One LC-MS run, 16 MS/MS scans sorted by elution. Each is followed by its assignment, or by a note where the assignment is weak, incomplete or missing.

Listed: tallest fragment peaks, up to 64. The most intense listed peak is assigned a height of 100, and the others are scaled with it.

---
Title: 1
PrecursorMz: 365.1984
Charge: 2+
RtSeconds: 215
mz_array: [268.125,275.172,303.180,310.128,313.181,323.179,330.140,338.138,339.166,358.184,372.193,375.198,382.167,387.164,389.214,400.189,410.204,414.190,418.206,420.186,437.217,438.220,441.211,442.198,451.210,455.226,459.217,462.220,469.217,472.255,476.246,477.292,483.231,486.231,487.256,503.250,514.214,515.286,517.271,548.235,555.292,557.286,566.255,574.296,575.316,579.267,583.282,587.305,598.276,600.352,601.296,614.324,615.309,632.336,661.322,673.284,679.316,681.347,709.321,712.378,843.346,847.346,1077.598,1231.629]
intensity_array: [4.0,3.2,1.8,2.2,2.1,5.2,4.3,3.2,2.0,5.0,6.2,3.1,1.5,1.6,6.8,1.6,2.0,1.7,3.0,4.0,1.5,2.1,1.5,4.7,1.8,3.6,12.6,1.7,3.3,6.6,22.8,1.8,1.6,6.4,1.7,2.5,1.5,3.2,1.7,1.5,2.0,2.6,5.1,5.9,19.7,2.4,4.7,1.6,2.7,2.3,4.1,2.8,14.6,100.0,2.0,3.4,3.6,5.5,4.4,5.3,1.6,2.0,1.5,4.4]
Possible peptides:
1. PGVSNQK: 99%
Calculated mass: 728.3817 Da
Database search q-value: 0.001
Labelled peaks: [(275.172, "y2"), (389.214, "y3"), (476.246, "y4"), (575.316, "y5"), (632.336, "y6"), (455.226, "b5"), (583.282, "b6"), (372.193, "y3-NH3"), (459.217, "y4-NH3"), (614.324, "y6-H2O"), (615.309, "y6-NH3"), (437.217, "b5-H2O"), (566.255, "b6-NH3"), (555.292, "a6"), (330.140, "internal SNQ")]

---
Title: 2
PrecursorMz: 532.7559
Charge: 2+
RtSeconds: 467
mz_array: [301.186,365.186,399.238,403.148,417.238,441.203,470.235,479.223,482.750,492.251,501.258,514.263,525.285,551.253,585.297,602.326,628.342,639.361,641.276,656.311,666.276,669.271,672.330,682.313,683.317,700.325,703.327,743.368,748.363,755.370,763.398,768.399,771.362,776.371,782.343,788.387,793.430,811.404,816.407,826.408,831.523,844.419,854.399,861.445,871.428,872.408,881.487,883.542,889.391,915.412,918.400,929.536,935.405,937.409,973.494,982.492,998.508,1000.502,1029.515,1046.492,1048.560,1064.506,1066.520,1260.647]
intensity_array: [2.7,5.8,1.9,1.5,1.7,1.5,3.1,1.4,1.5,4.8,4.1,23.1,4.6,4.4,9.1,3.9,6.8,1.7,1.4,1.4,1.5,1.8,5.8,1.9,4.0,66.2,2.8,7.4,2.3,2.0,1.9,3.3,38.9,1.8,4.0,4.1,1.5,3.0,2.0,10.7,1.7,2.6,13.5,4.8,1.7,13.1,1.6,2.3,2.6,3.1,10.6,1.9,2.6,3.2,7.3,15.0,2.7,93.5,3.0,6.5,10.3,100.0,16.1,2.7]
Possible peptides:
1. [Formyl]-RLTDADAM[Oxidation]K: 50%
2. RLT[Formyl]DADAM[Oxidation]K: 20%
Labelled peaks (first sequence): [(365.186, "y3"), (551.253, "y5"), (666.276, "y6"), (399.238, "b3"), (514.263, "b4"), (585.297, "b5"), (700.325, "b6"), (771.362, "b7"), (918.400, "b8"), (301.186, "y3-CH4SO"), (703.327, "y7-CH4SO"), (816.407, "y8-CH4SO"), (682.313, "b6-H2O"), (854.399, "b8-CH4SO"), (672.330, "a6"), (743.368, "a7"), (1064.506, "parent"), (403.148, "internal TDAD")]

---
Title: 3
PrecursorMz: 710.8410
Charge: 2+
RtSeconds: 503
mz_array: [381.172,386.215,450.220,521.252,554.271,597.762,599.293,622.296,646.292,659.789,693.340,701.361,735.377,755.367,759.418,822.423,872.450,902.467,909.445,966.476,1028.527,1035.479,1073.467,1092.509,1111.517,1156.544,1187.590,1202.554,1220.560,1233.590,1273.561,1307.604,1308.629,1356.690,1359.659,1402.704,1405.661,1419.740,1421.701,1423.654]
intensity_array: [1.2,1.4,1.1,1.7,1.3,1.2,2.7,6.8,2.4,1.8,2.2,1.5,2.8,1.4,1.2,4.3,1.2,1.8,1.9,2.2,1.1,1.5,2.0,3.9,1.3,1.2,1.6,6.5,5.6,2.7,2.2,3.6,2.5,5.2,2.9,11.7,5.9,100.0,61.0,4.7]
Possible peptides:
1. LSQGS[Dehydrated]GSSITAAGM[Oxidation]R: 90%
Calculated mass: 1419.6776 Da
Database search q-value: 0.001
Labelled peaks: [(450.220, "y4"), (521.252, "y5"), (622.296, "y6"), (735.377, "y7"), (822.423, "y8"), (909.445, "y9"), (966.476, "y10"), (1035.479, "y11"), (1092.509, "y12"), (1220.560, "y13"), (1307.604, "y14"), (386.215, "y4-CH4SO"), (902.467, "y10-CH4SO"), (1202.554, "y13-H2O")]

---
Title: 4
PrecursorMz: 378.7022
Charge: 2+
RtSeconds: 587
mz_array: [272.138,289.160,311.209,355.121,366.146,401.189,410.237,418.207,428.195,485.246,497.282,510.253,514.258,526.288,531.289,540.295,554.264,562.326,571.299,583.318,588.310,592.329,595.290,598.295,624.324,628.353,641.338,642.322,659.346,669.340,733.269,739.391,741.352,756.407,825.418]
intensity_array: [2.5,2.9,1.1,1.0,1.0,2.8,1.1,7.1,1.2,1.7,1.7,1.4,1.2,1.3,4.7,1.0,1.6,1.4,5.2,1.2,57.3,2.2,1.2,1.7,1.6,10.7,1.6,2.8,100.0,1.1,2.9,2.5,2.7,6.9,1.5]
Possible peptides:
1. PAGLENR: 99%
Calculated mass: 755.3926 Da
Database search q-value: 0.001
Labelled peaks: [(289.160, "y2"), (418.207, "y3"), (531.289, "y4"), (588.310, "y5"), (659.346, "y6"), (272.138, "y2-NH3"), (514.258, "y4-NH3"), (641.338, "y6-H2O"), (642.322, "y6-NH3")]

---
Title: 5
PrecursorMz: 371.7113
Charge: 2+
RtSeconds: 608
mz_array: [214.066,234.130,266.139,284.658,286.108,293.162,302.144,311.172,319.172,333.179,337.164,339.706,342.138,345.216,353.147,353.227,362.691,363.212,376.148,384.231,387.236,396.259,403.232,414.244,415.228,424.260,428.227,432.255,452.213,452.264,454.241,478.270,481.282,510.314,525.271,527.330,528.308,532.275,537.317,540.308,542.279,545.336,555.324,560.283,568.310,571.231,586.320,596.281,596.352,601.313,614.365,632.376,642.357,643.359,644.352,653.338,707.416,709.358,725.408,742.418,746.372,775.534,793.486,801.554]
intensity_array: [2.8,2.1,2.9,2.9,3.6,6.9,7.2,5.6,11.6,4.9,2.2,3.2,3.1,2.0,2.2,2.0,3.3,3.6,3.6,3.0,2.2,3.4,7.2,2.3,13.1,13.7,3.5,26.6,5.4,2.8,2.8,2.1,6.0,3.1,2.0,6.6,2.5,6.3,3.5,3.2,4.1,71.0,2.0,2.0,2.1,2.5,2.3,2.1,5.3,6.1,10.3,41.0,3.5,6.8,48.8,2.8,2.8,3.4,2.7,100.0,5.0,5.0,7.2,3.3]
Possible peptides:
1. QS[Dehydrated]LLGSR: 80%
Labelled peaks: [(319.172, "y3"), (432.255, "y4"), (545.336, "y5"), (614.365, "y6"), (311.172, "b3"), (424.260, "b4"), (481.282, "b5"), (568.310, "b6"), (302.144, "y3-NH3"), (414.244, "y4-H2O"), (415.228, "y4-NH3"), (527.330, "y5-H2O"), (528.308, "y5-NH3"), (596.352, "y6-H2O"), (293.162, "b3-H2O"), (396.259, "a4"), (742.418, "parent")]

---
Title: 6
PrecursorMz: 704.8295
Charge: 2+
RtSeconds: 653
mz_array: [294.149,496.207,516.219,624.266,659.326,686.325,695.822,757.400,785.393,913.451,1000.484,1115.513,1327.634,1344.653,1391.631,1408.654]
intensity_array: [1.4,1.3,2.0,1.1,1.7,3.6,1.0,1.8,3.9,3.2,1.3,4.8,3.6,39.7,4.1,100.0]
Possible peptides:
1. RFD[Dehydrated]DAVVQSDM[Oxidation]K: 20%
2. RFDD[Dehydrated]AVVQSDM[Oxidation]K: 20%
Labelled peaks (first sequence): [(294.149, "y2"), (496.207, "y4"), (624.266, "y5"), (516.219, "b4"), (686.325, "b6"), (785.393, "b7"), (913.451, "b8"), (1000.484, "b9"), (1115.513, "b10"), (757.400, "a7"), (695.822, "parent-H2O^2+"), (1408.654, "parent")]

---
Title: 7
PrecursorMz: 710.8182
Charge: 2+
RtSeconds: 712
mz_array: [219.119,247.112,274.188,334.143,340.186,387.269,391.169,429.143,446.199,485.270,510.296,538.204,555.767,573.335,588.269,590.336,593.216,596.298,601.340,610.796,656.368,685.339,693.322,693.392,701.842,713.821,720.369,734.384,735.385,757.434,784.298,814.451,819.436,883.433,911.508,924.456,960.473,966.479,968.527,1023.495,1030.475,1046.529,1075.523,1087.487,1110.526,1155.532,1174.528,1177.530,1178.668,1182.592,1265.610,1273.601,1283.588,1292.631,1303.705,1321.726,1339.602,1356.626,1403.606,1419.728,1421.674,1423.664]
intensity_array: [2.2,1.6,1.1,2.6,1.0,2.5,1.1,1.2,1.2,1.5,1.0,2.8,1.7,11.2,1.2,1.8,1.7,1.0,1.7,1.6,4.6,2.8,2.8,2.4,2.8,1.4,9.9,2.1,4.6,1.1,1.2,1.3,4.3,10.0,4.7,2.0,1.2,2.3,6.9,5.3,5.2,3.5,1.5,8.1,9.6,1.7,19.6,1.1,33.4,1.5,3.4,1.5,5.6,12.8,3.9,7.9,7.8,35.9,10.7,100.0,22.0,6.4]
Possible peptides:
1. M[Oxidation]VSGMYM[Dioxidation]GELVR: 25%
2. M[Oxidation]VSGM[Dioxidation]YMGELVR: 15%
Labelled peaks (first sequence): [(274.188, "y2"), (387.269, "y3"), (573.335, "y5"), (1030.475, "y8"), (1087.487, "y9"), (1174.528, "y10"), (1273.601, "y11"), (247.112, "b2"), (334.143, "b3"), (391.169, "b4"), (784.298, "b7-CH4SO"), (219.119, "a2")]

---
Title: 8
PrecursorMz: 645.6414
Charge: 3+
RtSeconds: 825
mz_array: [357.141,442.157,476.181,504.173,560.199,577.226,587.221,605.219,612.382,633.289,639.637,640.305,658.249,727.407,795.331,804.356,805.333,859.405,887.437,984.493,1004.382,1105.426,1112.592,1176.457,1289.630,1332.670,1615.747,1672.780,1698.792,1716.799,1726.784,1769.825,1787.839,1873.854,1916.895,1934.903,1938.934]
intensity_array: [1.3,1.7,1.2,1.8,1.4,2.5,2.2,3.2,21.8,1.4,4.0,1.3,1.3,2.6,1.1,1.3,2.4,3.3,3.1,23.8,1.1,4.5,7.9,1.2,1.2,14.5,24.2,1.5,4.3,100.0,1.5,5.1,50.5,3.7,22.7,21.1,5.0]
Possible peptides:
1. FATD[Dehydrated]GEGYKPC[Carbamidomethyl]DPQVIR: 45%
2. FAT[Dehydrated]DGEGYKPC[Carbamidomethyl]DPQVIR: 20%
3. FATDGE[Dehydrated]GYKPC[Carbamidomethyl]DPQVIR: 15%
Labelled peaks (first sequence): [(612.382, "y5"), (727.407, "y6"), (887.437, "y7"), (984.493, "y8"), (1112.592, "y9"), (1332.670, "y11"), (1615.747, "y14"), (1716.799, "y15"), (1787.839, "y16"), (1698.792, "y15-H2O"), (1769.825, "y16-H2O"), (639.637, "parent-H2O^3+"), (1934.903, "parent")]

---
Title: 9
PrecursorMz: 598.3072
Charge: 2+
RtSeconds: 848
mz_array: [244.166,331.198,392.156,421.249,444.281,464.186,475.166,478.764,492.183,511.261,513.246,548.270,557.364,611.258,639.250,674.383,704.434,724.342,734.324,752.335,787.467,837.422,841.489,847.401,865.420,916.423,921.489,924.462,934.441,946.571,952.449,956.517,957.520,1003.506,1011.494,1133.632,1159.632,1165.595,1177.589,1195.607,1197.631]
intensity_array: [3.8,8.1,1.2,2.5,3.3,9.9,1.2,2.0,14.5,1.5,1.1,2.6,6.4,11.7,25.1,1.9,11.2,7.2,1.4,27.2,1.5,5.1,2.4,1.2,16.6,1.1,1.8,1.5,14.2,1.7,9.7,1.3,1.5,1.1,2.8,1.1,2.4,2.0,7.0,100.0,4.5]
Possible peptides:
1. [Glu->pyro-Glu]-EQDHFLISPK: 70%
Labelled peaks: [(244.166, "y2"), (331.198, "y3"), (444.281, "y4"), (557.364, "y5"), (704.434, "y6"), (841.489, "y7"), (421.249, "y7^2+"), (956.517, "y8"), (478.764, "y8^2+"), (492.183, "b4"), (639.250, "b5"), (752.335, "b6"), (865.420, "b7"), (952.449, "b8"), (734.324, "b6-H2O"), (847.401, "b7-H2O"), (934.441, "b8-H2O"), (464.186, "a4"), (611.258, "a5"), (724.342, "a6"), (837.422, "a7"), (924.462, "a8"), (1195.607, "parent"), (513.246, "internal DHFL"), (957.520, "y8 isotope")]

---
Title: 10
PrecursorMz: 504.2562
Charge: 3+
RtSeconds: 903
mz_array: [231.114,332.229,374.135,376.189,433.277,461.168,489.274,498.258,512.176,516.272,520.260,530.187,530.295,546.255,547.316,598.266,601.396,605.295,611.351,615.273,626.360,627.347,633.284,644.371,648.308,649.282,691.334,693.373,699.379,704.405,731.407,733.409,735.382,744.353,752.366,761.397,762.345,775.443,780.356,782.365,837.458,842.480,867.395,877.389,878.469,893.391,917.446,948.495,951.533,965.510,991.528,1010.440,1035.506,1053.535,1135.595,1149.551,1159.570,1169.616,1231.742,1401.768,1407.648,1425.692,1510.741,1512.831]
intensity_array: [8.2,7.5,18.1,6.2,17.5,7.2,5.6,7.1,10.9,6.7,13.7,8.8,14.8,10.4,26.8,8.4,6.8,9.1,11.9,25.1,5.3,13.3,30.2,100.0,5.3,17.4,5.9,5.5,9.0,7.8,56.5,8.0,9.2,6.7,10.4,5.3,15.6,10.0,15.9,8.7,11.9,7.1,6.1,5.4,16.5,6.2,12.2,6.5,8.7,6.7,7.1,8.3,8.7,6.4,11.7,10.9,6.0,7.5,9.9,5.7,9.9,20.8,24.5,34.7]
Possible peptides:
1. LTFD[Dehydrated]SSFSPNTGKK: 40%
2. LTFDS[Dehydrated]SFSPNTGKK: 25%
3. LT[Dehydrated]FDSSFSPNTGKK: 15%
4. LTFDSS[Dehydrated]FSPNTGKK: 5%
Labelled peaks (first sequence): [(332.229, "y3"), (433.277, "y4"), (547.316, "y5"), (644.371, "y6"), (731.407, "y7"), (878.469, "y8"), (965.510, "y9"), (1149.551, "y11"), (546.255, "b5"), (633.284, "b6"), (780.356, "b7"), (867.395, "b8"), (530.295, "y5-NH3"), (626.360, "y6-H2O"), (627.347, "y6-NH3"), (1035.506, "y10-NH3"), (615.273, "b6-H2O"), (762.345, "b7-H2O"), (605.295, "a6"), (752.366, "a7"), (498.258, "parent-H2O^3+")]

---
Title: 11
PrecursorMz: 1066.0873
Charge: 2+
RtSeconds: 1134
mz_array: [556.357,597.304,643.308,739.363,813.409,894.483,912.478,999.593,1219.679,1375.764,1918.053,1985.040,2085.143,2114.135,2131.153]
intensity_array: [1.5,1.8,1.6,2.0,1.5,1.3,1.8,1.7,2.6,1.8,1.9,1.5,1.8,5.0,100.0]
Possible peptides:
1. [Formyl]-VNNSSLIGVGYTQTLRPGVK: 20%
2. VNNSS[Formyl]LIGVGYTQTLRPGVK: 10%
3. VNNS[Formyl]SLIGVGYTQTLRPGVK: 10%
Labelled peaks (first sequence): [(556.357, "y5"), (999.593, "y9"), (1219.679, "y11"), (1375.764, "y13"), (643.308, "b6"), (813.409, "b8"), (912.478, "b9"), (1985.040, "b19"), (739.363, "b7-NH3"), (2131.153, "parent")]

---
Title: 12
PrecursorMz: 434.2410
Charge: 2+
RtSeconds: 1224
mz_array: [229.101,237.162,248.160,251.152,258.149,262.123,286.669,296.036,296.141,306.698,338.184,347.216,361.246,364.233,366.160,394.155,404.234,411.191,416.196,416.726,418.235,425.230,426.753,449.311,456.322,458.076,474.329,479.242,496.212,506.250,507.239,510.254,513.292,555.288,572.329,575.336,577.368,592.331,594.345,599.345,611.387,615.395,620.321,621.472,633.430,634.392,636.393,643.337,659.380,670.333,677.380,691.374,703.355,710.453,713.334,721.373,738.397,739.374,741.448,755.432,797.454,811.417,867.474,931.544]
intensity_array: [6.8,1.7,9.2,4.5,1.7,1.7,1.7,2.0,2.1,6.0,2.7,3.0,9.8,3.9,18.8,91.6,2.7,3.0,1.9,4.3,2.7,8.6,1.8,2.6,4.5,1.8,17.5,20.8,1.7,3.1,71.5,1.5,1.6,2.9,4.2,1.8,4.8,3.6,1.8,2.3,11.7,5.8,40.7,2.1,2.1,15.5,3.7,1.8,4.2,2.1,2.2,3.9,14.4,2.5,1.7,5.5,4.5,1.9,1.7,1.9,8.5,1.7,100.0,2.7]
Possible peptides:
1. C[Pyro-carbamidomethyl]LHILTK: 65%
Labelled peaks: [(248.160, "y2"), (361.246, "y3"), (474.329, "y4"), (611.387, "y5"), (394.155, "b3"), (507.239, "b4"), (620.321, "b5"), (721.373, "b6"), (456.322, "y4-H2O"), (703.355, "b6-H2O"), (229.101, "a2"), (366.160, "a3"), (479.242, "a4"), (592.331, "a5"), (425.230, "parent-H2O^2+"), (867.474, "parent"), (251.152, "internal LH"), (364.233, "internal LHI")]

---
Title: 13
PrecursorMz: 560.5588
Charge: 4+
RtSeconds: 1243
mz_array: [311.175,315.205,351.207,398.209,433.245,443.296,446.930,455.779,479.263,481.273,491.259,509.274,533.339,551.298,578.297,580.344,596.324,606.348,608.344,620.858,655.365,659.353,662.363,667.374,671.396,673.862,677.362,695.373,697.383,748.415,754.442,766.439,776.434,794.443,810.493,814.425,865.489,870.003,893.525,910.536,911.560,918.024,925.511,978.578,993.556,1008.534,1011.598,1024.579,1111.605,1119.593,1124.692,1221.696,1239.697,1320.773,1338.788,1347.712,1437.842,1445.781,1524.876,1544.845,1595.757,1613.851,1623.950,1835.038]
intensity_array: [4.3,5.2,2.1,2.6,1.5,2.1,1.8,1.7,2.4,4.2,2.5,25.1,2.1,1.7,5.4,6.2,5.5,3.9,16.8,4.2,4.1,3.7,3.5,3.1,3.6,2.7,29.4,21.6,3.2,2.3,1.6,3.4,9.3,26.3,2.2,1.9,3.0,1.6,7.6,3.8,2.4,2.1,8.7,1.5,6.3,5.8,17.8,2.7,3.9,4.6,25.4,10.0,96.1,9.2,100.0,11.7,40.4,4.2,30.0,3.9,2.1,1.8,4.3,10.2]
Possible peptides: no peptide assigned

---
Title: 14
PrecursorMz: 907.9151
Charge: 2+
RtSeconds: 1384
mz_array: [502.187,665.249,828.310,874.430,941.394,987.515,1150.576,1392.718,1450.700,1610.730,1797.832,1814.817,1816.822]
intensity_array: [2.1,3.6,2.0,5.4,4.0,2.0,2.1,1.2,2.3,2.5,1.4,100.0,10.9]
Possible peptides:
1. GFC[Carbamidomethyl]HYYLPEEQFPK: 90%
Calculated mass: 1813.8134 Da
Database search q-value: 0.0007
Labelled peaks: [(874.430, "y7"), (987.515, "y8"), (1150.576, "y9"), (1450.700, "y11"), (1610.730, "y12"), (502.187, "b4"), (665.249, "b5"), (828.310, "b6"), (941.394, "b7"), (1814.817, "parent")]

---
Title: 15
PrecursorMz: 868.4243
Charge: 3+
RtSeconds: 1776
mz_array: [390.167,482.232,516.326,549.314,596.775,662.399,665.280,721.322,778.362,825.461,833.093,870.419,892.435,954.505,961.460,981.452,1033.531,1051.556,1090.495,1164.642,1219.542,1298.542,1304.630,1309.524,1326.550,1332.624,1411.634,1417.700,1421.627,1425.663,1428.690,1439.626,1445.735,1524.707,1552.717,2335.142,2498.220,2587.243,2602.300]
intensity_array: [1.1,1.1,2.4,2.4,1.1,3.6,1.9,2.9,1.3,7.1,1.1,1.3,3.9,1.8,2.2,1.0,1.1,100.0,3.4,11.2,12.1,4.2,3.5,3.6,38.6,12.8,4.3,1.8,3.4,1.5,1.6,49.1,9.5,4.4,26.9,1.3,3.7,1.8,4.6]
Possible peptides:
1. RVFIM[Dioxidation]DNC[Carbamidomethyl]EELIPEYLNFIR: 35%
Labelled peaks: [(549.314, "y4"), (662.399, "y5"), (825.461, "y6"), (954.505, "y7"), (1051.556, "y8"), (1164.642, "y9"), (516.326, "b4"), (1326.550, "b10"), (1439.626, "b11"), (1552.717, "b12"), (1309.524, "b10-NH3"), (1421.627, "b11-H2O"), (1298.542, "a10"), (1411.634, "a11"), (390.167, "internal PEY")]

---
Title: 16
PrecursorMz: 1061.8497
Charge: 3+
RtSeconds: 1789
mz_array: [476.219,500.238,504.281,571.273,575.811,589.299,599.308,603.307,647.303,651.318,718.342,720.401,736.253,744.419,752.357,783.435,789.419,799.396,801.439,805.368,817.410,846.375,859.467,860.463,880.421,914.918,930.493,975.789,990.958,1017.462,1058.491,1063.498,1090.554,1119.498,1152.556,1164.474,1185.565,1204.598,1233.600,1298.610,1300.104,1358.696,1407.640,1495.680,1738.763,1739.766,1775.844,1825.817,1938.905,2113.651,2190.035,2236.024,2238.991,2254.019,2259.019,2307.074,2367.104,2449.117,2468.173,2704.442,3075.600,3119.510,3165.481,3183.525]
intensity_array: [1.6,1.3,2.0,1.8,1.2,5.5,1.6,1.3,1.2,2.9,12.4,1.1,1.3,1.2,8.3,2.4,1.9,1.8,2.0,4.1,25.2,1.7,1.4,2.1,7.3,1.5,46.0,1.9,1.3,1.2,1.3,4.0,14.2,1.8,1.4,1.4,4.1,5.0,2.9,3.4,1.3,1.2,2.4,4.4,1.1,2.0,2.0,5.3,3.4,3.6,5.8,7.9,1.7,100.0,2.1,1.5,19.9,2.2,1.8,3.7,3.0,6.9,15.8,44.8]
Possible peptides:
1. AFADALEVIPMALSENSGM[Dioxidation]NPIQTM[Oxidation]TEVR: 35%
Labelled peaks: [(504.281, "y4"), (651.318, "y5"), (752.357, "y6"), (880.421, "y7"), (1090.554, "y9"), (1204.598, "y10"), (2254.019, "y20"), (2367.104, "y21"), (1233.600, "y22^2+"), (476.219, "b5"), (589.299, "b6"), (718.342, "b7"), (817.410, "b8"), (930.493, "b9"), (1407.640, "y12-NH3"), (2236.024, "y20-H2O"), (2449.117, "y22-NH3"), (799.396, "b8-H2O"), (789.419, "a8"), (3183.525, "parent")]

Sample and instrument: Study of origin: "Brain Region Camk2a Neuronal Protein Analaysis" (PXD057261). The biological source of the sample is Mus musculus. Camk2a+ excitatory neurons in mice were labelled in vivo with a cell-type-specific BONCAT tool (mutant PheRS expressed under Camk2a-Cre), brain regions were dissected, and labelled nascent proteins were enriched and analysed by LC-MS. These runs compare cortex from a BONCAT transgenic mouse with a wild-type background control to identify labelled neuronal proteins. The sample: extract: BONCAT-labelled protein enrichment (DBCO beads). Digestion: trypsin. Measured on timsTOF Pro.